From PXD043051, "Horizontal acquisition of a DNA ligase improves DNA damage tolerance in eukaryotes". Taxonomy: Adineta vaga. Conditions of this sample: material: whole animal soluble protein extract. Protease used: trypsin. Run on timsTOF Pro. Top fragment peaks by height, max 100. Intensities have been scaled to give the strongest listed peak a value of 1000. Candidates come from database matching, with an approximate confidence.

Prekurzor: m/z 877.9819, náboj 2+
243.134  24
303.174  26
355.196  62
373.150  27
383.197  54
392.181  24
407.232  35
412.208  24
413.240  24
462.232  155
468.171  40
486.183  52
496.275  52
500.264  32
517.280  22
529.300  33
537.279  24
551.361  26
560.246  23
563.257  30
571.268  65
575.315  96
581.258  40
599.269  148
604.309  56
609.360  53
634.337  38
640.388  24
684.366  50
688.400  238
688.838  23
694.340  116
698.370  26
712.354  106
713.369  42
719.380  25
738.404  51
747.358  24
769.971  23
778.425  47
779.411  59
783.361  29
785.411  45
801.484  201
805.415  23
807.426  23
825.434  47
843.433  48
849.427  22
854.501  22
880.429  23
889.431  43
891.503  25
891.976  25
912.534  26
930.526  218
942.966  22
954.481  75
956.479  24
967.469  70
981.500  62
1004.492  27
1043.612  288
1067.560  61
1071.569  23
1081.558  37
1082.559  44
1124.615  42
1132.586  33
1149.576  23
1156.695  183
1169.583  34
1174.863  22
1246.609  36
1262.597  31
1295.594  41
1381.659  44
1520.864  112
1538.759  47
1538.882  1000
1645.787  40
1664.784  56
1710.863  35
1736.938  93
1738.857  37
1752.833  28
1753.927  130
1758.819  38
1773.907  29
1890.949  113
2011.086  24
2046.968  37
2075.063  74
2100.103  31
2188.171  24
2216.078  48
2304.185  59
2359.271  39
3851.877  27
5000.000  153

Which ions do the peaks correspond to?
m/z 243.134: int. LE
m/z 462.232: y4
m/z 468.171: b5-H2O
m/z 486.183: b5
m/z 496.275: int. PDGLL
m/z 575.315: y5
m/z 581.258: b6-H2O
m/z 599.269: b6
m/z 609.360: int. PDGLLL
m/z 688.400: y6
m/z 694.340: b7-H2O
m/z 712.354: b7
m/z 801.484: y7
m/z 807.426: b8-H2O
m/z 825.434: b8
m/z 930.526: y8
m/z 954.481: b9
m/z 1043.612: y9
m/z 1067.560: b10
m/z 1156.695: y10
m/z 1520.864: y14-H2O
m/z 1538.882: y14

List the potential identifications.
DTPDGLLLELLINNSK, 0.99
Likely also present: SLQDIIAILGMDELSDDDKLTVAR [z=3] - b8 854.501, y15 1664.784, y17 1890.949, y19 2075.063